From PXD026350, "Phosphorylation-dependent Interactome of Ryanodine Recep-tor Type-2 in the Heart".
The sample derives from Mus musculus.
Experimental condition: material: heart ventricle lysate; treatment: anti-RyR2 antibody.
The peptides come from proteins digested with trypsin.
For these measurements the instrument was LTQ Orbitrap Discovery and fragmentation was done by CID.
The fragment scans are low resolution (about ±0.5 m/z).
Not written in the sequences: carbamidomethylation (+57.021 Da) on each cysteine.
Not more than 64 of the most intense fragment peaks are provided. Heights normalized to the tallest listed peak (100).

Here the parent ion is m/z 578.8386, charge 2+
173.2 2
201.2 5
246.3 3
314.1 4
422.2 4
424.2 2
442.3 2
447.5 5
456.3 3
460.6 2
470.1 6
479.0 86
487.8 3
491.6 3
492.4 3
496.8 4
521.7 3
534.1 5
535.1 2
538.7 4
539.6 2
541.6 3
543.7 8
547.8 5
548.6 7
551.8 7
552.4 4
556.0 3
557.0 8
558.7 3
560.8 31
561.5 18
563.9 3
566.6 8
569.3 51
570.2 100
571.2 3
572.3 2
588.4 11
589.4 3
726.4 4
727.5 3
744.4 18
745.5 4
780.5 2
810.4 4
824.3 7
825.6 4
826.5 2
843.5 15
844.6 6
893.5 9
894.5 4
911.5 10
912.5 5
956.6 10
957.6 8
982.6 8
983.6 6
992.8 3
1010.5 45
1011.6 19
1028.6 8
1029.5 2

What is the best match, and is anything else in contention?
AELVRPGTSVK
Confidence in the match: 99%
Lower-ranked matches: none found

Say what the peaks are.
588.4: y6 | 744.4: y7 +R | 843.5: y8 +V | 422.2: y8++ | 956.6: y9 +L | 479.0: y9++ | 543.7: y10++ +E | 201.2: b2 +AE | 314.1: b3 +L | 569.3: b5 +VR | 911.5: b9 | 1010.5: b10 +V | 726.4: y7-H2O | 552.4: b5-NH3 | 893.5: b9-H2O | 173.2: a2 | 982.6: a10 | 570.2: prec-H2O++ | 589.4: y6 iso1 | 745.5: y7 iso1 | 844.6: y8 iso1 | 912.5: b9 iso1 | 957.6: y9 iso1 | 1011.6: b10 iso1

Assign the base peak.
The ion prec-H2O++ accounts for m/z 570.2: the whole peptide after loss of water.

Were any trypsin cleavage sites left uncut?
None.